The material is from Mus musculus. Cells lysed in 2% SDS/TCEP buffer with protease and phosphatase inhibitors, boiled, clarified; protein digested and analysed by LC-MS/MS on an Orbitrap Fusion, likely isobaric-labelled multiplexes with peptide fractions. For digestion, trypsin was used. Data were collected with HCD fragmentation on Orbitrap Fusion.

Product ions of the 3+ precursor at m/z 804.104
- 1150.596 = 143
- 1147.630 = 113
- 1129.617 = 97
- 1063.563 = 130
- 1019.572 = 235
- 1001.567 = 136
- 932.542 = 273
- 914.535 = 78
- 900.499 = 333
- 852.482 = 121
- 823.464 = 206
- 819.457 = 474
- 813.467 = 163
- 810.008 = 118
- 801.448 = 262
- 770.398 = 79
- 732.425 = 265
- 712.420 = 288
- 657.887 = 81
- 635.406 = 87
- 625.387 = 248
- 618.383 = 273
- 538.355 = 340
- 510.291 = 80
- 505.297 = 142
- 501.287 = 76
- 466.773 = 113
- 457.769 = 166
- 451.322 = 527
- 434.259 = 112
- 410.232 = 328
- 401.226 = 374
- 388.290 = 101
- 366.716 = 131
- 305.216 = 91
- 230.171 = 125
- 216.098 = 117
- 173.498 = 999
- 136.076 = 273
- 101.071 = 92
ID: (+304.21)-EALNSLSQLSYSTSSSK(+304.21) (99%)
Modified residues: a TMTpro tag on the N-terminus and a TMTpro tag on K17
Theoretical neutral mass: 2409.2884 Da
Bonds covered: 16 of 16
Protein: Ankycorbin (Rai14, Q9EP71)
Protein's organism: Mus musculus
What each peak is:
  101.071 imm Q
  136.076 imm Y
  216.098 internal SQ
  305.216 intact tag
  434.259 b1
  451.322 y1
  505.297 b2
  538.355 y2
  618.383 b3
  625.387 y3
  712.420 y4
  732.425 b4
  801.448 b5-H2O
  813.467 y5
  819.457 b5
  900.499 y6
  914.535 b6-H2O
  932.542 b6
  1001.567 b7-H2O
  1019.572 b7
  1063.563 y7
  1129.617 b8-H2O
  1147.630 b8
  1150.596 y8